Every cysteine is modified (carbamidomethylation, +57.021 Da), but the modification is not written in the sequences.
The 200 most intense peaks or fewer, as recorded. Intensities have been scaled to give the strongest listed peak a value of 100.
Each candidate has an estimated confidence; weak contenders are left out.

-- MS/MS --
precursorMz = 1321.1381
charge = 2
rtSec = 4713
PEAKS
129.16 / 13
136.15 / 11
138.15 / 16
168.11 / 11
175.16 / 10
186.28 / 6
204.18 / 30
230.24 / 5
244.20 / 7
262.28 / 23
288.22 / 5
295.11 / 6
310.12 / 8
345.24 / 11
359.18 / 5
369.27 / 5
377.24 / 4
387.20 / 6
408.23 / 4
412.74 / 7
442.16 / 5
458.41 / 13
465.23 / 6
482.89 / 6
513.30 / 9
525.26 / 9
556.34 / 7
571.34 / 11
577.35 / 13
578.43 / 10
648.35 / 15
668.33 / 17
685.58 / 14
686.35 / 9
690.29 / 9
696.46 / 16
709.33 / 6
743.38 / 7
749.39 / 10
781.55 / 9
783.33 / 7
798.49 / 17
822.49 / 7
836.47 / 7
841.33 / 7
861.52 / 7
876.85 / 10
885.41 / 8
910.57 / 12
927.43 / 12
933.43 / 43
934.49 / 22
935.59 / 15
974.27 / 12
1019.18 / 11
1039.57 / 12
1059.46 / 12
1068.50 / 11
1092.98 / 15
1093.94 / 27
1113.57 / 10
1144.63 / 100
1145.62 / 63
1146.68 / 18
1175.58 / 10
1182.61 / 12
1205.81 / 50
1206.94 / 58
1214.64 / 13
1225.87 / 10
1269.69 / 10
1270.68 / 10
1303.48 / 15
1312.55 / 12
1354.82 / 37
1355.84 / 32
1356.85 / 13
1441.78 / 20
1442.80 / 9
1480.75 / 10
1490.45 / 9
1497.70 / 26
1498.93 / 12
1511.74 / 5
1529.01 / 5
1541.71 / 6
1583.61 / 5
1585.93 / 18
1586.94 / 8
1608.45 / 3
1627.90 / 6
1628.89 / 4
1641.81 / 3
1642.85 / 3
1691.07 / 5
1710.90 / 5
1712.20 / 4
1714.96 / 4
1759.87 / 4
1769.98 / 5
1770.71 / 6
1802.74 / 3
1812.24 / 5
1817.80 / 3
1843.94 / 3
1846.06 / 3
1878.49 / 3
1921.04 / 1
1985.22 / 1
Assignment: SDAALLNLEEGSSPIPNPSTAAEDSR
Certainty: confident
Modifications: none
Formula: C109H177N31O45
Calculated mass: 2640.2515 Da
Precursor error: +3.8 ppm
Cleavages seen: 18 of 25
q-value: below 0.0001
Matched peaks: y1+ or a2+ (175.16) | y2-H2O+ (244.20) | y2+ (262.28) | b4+ (345.24) | y3-H2O+ (359.18) | y3+ (377.24) | b5+ (458.41) | b6+ (571.34) | y5+ (577.35) | y6+ (648.35) | b7-NH3+ (668.33) | b7+ (685.58) | y7+ (749.39) | b8-NH3+ (781.55) | b8+ (798.49) | y8+ (836.47) | b9-NH3+ (910.57) | b9+ (927.43) | y9+ (933.43) | y9+ iso1 (934.49) | b10-NH3+ (1039.57) | b11+ (1113.57) | y11+ (1144.63) | y11+ iso1 (1145.62) | b12-H2O+ (1182.61) | b13-H2O+ (1269.69) | b13-NH3+ (1270.68) | prec-H2O++ (1312.55) | y13+ (1354.82) | y13+ iso1 (1355.84) | y14+ (1441.78) | y14+ iso1 (1442.80) | b15-NH3+ (1480.75) | b15+ (1497.70) | y15-NH3+ (1511.74) | y16+ (1585.93) | y16+ iso1 (1586.94) | y17+ (1714.96) | y18+ (1843.94)

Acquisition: The sample was taken from Arabidopsis thaliana. For digestion, trypsin was used. Analysis was carried out on Orbitrap Fusion. The fragment scans are low resolution (about ±0.5 m/z).